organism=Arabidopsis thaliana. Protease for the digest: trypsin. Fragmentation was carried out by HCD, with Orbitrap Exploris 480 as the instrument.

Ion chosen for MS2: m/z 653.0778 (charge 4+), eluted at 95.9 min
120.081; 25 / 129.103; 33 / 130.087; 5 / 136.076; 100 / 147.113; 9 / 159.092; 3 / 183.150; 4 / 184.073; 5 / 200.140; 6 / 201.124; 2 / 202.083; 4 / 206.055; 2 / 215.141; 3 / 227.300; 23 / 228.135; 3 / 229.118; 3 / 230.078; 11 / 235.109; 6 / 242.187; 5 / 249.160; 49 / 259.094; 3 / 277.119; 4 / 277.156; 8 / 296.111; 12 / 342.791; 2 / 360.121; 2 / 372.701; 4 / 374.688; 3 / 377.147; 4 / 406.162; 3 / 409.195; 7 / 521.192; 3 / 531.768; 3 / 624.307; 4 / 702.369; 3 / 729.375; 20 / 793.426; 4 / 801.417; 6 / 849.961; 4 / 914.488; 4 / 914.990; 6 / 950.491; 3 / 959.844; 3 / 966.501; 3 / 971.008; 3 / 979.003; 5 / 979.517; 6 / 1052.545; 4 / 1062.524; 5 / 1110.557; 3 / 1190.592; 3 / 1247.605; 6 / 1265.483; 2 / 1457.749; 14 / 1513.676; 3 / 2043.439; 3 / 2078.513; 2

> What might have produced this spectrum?
YLNDFEELKPLGQGGFGHVVLC(mmts)K (confidence 99%)

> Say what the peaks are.
147.113 [y(1)], 296.111 [y(2)], 409.195 [y(3)], 372.701 [y(6)++], 801.417 [y(7)], 1062.524 [y(10)], 531.768 [y(10)++], 1190.592 [y(11)], 1247.605 [y(12)], 624.307 [y(12)++], 1457.749 [y(14)], 729.375 [y(14)++], 793.426 [y(15)++], 849.961 [y(16)++], 914.488 [y(17)++], 979.003 [y(18)++], 1052.545 [y(19)++], 277.156 [b(2)], 129.103 [y(1)-H2O], 130.087 [y(1)-NH3], 249.160 [a(2)], 200.140 [internal LN-CO], 202.083 [internal ND-CO], 228.135 [internal LN], 230.078 [internal ND], 242.187 [internal LK], 259.094 [internal EE], 277.119 [internal FE], 377.147 [internal NDF], 406.162 [internal FEE], 521.192 [internal DFEE], 120.081 [immonium F], 136.076 [immonium Y], 914.990 [y(17)++ isotope]

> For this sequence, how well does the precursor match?
The calculated m/z equals 653.0777; accordingly, the error equals +0.1 ppm.